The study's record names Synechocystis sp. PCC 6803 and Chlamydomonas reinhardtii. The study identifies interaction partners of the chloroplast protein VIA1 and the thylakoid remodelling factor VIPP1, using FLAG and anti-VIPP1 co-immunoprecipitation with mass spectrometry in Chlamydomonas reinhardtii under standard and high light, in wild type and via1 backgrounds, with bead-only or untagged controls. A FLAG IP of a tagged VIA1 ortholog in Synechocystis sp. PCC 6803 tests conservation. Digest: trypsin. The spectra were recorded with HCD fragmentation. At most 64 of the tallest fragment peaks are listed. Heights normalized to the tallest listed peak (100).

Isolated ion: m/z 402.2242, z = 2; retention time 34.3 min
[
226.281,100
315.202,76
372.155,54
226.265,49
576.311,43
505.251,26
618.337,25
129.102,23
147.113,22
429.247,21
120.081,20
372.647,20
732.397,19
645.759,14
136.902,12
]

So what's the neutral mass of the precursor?
That works out to 802.434 Da: (m/z − 1.00728) × 2.

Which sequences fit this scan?
AGVFNPAK
Estimated probability: 0.99

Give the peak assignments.
imm F: 120.081
y1-H2O: 129.102
y1: 147.113
y3: 315.202
y4: 429.247
y5: 576.311
y7: 732.397